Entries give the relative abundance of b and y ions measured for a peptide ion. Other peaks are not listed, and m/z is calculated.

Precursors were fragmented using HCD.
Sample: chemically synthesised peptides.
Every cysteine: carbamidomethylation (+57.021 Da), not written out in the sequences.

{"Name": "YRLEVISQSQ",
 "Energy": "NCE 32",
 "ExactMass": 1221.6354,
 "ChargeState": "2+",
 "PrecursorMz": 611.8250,
 "peaks": [[147.076, 63, "y1"], [234.108, 100, "y2"], [320.172, 5, "b2"], [362.167, 4, "y3"], [387.729, 2, "b6(2+)"], [431.245, 4, "b7(2+)"], [433.256, 2, "b3"], [449.199, 9, "y4"], [538.790, 4, "b9(2+)"], [562.298, 40, "b4"], [661.367, 73, "b5"], [774.451, 96, "b6"], [861.483, 35, "b7"], [989.541, 64, "b8"], [1076.573, 22, "b9"]]}

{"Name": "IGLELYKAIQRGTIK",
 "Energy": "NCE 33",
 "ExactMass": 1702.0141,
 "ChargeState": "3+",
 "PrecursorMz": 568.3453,
 "peaks": [[147.113, 13, "y1"], [171.113, 31, "b2"], [260.197, 4, "y2"], [284.197, 7, "b3"], [413.239, 13, "b4"], [418.266, 3, "y4"], [443.777, 4, "y8(2+)"], [507.825, 15, "y9(2+)"], [526.324, 1, "b5"], [574.367, 2, "y5"], [589.356, 27, "y10(2+)"], [645.898, 34, "y11(2+)"], [702.426, 9, "y6"], [710.420, 40, "y12(2+)"], [722.420, 7, "b13(2+)"], [766.962, 20, "y13(2+)"], [778.962, 1, "b14(2+)"], [795.472, 100, "y14(2+)"], [815.510, 8, "y7"], [886.547, 17, "y8"], [888.519, 2, "b8"], [1014.642, 8, "y9"], [1177.705, 5, "y10"]]}

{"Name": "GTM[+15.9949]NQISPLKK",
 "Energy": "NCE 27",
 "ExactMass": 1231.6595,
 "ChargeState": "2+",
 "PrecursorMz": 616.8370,
 "peaks": [[147.113, 48, "y1"], [159.076, 10, "b2"], [275.208, 27, "y2"], [306.112, 11, "b3"], [388.292, 6, "y3"], [420.155, 10, "b4"], [464.285, 7, "y8(2+)"], [485.345, 75, "y4"], [537.802, 95, "y9(2+)"], [548.213, 23, "b5"], [572.377, 100, "y5"], [588.326, 22, "y10(2+)"], [661.297, 16, "b6"], [685.461, 70, "y6"], [748.329, 16, "b7"], [813.519, 22, "y7"], [845.382, 6, "b8"], [927.562, 69, "y8"], [958.466, 17, "b9"], [1074.598, 14, "y9"], [1086.561, 11, "b10"]]}

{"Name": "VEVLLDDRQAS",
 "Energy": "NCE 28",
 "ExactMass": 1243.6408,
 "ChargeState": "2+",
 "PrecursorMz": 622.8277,
 "peaks": [[106.050, 1, "y1"], [177.087, 4, "y2"], [229.118, 100, "b2"], [328.187, 61, "b3"], [402.696, 2, "y7(2+)"], [441.271, 17, "b4"], [459.238, 3, "y8(2+)"], [461.247, 4, "y4"], [508.772, 8, "y9(2+)"], [534.788, 5, "b9(2+)"], [554.355, 5, "b5"], [570.306, 4, "b10(2+)"], [576.274, 14, "y5"], [691.301, 41, "y6"], [804.385, 49, "y7"], [917.469, 36, "y8"], [940.510, 2, "b8"], [1016.537, 27, "y9"], [1068.568, 3, "b9"], [1145.580, 3, "y10"]]}

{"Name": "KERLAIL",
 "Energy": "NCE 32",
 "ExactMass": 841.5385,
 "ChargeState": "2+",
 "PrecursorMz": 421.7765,
 "peaks": [[132.102, 60, "y1"], [245.186, 14, "y2"], [264.169, 3, "b4(2+)"], [299.687, 36, "b5(2+)"], [356.229, 35, "b6(2+)"], [414.246, 8, "b3"], [527.330, 10, "b4"], [585.408, 18, "y5"], [598.367, 100, "b5"], [711.451, 50, "b6"], [714.451, 63, "y6"]]}

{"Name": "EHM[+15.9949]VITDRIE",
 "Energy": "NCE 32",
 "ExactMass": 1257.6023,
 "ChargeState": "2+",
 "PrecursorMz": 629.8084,
 "peaks": [[148.060, 11, "y1"], [267.109, 83, "b2"], [414.144, 26, "b3"], [417.246, 27, "y3"], [513.213, 13, "b4"], [532.273, 18, "y4"], [565.287, 36, "y9(2+)"], [633.320, 83, "y5"], [746.404, 99, "y6"], [845.473, 100, "y7"], [992.508, 61, "y8"]]}

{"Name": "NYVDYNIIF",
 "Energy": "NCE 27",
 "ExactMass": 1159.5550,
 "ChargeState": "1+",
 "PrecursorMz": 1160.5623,
 "peaks": [[278.114, 52, "b2"], [279.170, 4, "y2"], [377.182, 34, "b3"], [492.209, 58, "b4"], [506.297, 3, "y4"], [655.272, 23, "b5"], [769.315, 46, "b6"], [882.399, 100, "b7"], [995.483, 16, "b8"]]}

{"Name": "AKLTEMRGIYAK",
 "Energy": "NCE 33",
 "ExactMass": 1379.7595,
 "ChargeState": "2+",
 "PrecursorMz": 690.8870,
 "peaks": [[147.113, 49, "y1"], [200.139, 78, "b2"], [218.150, 49, "y2"], [313.223, 34, "b3"], [381.213, 34, "y3"], [414.271, 5, "b4"], [444.242, 2, "b8(2+)"], [500.784, 5, "b9(2+)"], [534.779, 7, "y9(2+)"], [543.314, 2, "b5"], [551.319, 7, "y5"], [582.316, 17, "b10(2+)"], [591.321, 41, "y10(2+)"], [617.834, 15, "b11(2+)"], [655.368, 24, "y11(2+)"], [707.420, 7, "y6"], [830.455, 7, "b7"], [838.460, 32, "y7"], [887.477, 5, "b8"], [967.503, 27, "y8"], [1000.561, 20, "b9"], [1068.551, 98, "y9"], [1163.624, 34, "b10"], [1181.635, 100, "y10"], [1234.661, 24, "b11"]]}

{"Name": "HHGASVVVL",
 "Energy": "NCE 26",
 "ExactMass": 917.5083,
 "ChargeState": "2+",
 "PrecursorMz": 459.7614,
 "peaks": [[132.102, 12, "y1"], [231.170, 27, "y2"], [275.125, 7, "b2"], [295.146, 8, "b6(2+)"], [344.680, 24, "b7(2+)"], [394.214, 5, "b8(2+)"], [403.184, 2, "b4"], [490.216, 3, "b5"], [589.284, 39, "b6"], [688.353, 100, "b7"], [787.421, 20, "b8"]]}

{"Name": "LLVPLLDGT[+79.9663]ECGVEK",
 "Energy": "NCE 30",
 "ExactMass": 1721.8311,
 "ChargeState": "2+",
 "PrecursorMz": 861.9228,
 "peaks": [[147.113, 7, "y1"], [227.175, 57, "b2"], [276.155, 3, "y2"], [326.244, 8, "b3"], [423.297, 2, "b4"], [432.245, 2, "y4"], [592.276, 6, "y5"], [594.236, 3, "y10(2+)"], [649.465, 2, "b6"], [699.305, 100, "y12(2+)"], [721.319, 5, "y6"], [748.839, 21, "y13(2+)"], [959.354, 9, "y8"], [1074.381, 14, "y9"], [1187.465, 11, "y10"], [1397.602, 34, "y12"], [1496.670, 3, "y13"]]}

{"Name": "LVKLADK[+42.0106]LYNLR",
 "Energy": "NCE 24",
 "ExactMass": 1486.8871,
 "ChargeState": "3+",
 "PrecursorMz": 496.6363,
 "peaks": [[175.119, 3, "y1"], [213.160, 11, "b2"], [283.158, 11, "y4(2+)"], [288.203, 4, "y2"], [339.700, 5, "y5(2+)"], [341.255, 1, "b3"], [402.246, 25, "y3"], [405.758, 19, "b7(2+)"], [424.753, 6, "y6(2+)"], [454.339, 2, "b4"], [462.300, 4, "b8(2+)"], [482.267, 2, "y7(2+)"], [525.376, 3, "b5"], [565.309, 100, "y4"], [574.327, 2, "y9(2+)"], [638.375, 92, "y10(2+)"], [640.403, 6, "b6"], [678.393, 32, "y5"], [687.909, 33, "y11(2+)"], [810.508, 32, "b7"], [848.499, 4, "y6"], [923.592, 9, "b8"], [963.526, 2, "y7"], [1034.563, 3, "y8"], [1147.647, 3, "y9"]]}

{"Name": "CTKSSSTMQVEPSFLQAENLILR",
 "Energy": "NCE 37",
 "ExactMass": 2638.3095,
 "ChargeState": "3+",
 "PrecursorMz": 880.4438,
 "peaks": [[175.119, 33, "y1"], [262.086, 9, "b2"], [288.203, 19, "y2"], [376.666, 4, "b7(2+)"], [390.181, 6, "b3"], [401.287, 12, "y3"], [442.186, 7, "b8(2+)"], [477.213, 6, "b4"], [506.215, 18, "b9(2+)"], [514.371, 7, "y4"], [555.750, 5, "b10(2+)"], [564.245, 6, "b5"], [628.414, 26, "y5"], [651.277, 6, "b6"], [700.898, 5, "y12(2+)"], [752.324, 34, "b7"], [757.457, 28, "y6"], [828.494, 60, "y7"], [842.389, 3, "b15(2+)"], [883.365, 19, "b8"], [956.552, 58, "y8"], [1011.423, 19, "b9"], [1069.636, 35, "y9"], [1110.492, 4, "b10"], [1216.705, 15, "y10"], [1239.534, 7, "b11"], [1303.737, 20, "y11"], [1400.790, 100, "y12"], [1529.832, 11, "y13"]]}